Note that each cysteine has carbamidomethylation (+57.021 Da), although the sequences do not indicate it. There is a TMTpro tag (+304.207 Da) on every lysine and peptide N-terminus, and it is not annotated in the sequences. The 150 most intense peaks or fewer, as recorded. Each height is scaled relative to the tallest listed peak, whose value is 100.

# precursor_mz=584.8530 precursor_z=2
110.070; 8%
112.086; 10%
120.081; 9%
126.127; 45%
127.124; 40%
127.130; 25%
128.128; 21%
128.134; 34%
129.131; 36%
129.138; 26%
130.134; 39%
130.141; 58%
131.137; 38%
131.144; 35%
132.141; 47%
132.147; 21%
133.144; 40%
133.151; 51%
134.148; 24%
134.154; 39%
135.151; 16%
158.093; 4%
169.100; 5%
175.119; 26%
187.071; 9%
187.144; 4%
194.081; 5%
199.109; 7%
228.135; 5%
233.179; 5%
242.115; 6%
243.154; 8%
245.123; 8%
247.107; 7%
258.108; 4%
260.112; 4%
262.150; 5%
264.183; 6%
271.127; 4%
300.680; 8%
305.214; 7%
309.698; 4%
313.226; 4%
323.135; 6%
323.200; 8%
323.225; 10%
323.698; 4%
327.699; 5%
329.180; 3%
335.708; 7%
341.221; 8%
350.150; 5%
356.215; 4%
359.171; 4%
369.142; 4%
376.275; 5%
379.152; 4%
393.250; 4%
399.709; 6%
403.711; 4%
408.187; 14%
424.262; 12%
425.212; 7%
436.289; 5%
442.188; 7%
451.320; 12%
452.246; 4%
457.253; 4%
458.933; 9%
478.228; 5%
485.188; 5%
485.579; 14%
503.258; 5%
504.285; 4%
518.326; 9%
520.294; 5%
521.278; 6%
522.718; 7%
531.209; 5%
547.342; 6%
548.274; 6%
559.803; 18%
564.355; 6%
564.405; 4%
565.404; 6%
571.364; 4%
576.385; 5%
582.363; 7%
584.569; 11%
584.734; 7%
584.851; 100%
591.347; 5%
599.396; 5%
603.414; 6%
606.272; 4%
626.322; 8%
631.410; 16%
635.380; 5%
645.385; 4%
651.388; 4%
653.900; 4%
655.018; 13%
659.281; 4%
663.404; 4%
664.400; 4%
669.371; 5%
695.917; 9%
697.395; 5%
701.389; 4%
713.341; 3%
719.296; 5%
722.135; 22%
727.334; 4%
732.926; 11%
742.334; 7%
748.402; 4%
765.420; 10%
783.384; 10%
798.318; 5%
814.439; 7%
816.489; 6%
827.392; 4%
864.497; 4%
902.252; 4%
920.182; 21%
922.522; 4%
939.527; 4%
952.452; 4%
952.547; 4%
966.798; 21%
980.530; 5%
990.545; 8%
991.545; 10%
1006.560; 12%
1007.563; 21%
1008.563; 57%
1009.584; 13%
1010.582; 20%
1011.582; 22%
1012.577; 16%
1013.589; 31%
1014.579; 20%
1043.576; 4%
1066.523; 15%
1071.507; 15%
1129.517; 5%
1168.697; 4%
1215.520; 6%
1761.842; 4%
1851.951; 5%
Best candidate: VNLLYSR
Estimated probability: 90%
Formula: C47[13C]7H90N12[15N]2O14; Theoretical neutral mass: 1167.6936 Da; Intensity explained: 50%; Protein's organism: Homo sapiens
Peak identities:
R-NH3 immonium 112.086
reporter 126.127
reporter 127.124
reporter 127.130
reporter 128.128
reporter 128.134
reporter 129.131
reporter 129.138
reporter 130.134
reporter 130.141
reporter 131.137
reporter 131.144
reporter 132.141
reporter 132.147
reporter 133.144
reporter 133.151
reporter 134.148
reporter 134.154
reporter 135.151
y1-NH3 158.093
y1 175.119
y2-NH3 245.123
y2 262.150
cleaved tag 305.214
y3-NH3 408.187
y3 425.212
b2 518.326
y4-H2O 520.294
y4-NH3 521.278
parent 2+ 584.851
a3 603.414
b3 631.410
y5 651.388
y6-NH3 748.402
y6 765.420
parent 1168.697

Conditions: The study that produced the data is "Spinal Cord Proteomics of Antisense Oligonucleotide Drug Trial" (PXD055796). The sample was prepared from Homo sapiens. Enzymatic digestion was performed using trypsin. The instrument was Orbitrap Astral, and the fragmentation method was HCD.